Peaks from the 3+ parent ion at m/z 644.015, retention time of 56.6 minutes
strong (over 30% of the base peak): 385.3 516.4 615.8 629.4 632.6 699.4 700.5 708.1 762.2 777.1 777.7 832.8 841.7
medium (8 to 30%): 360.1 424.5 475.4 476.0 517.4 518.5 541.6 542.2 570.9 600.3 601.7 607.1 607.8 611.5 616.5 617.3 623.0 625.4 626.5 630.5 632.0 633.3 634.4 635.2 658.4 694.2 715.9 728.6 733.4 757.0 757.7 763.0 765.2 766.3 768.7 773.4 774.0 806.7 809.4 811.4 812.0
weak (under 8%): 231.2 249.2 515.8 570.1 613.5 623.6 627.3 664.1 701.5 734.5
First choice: FTEPPKLVGNM(+15.99)ALMPLR
Estimated confidence: 0.98
Calculated mass: 1929.0216 Da | Share of listed intensity explained: 46% | Backbone bonds with an ion: 8 of 16 | Observed mass: 1929.023 Da | Residues the ladder does not order: F1-T2, P5-N10, P15-R17
Interpreted peaks:
| m/z | ion |
|---|---|
| 231.2 | b2-H2O |
| 249.2 | b2 |
| 360.1 | b3-H2O |
| 385.3 | y3 |
| 424.5 | y7++ |
| 475.4 | b4 |
| 516.4 | y4 |
| 517.4 | y4 isotope |
| 611.5 | y5-H2O |
| 615.8 | b11++ or y11++ |
| 629.4 | y5 |
| 630.5 | y5 isotope |
| 700.5 | y6 |
| 701.5 | y6 isotope |
| 708.1 | b13++ |
| 728.6 | y13++ |
| 773.4 | b14++ |
| 777.1 | y14++ |
| 841.7 | y15++ |

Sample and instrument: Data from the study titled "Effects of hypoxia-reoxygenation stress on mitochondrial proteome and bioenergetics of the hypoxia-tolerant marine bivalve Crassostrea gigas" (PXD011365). The biological material was derived from Magallana gigas. Conditions of this sample: material: gill mitochondria. Peptides were generated by digestion with trypsin. The technique used to fragment the peptides was CID. Fragment tolerance: 0.5 m/z.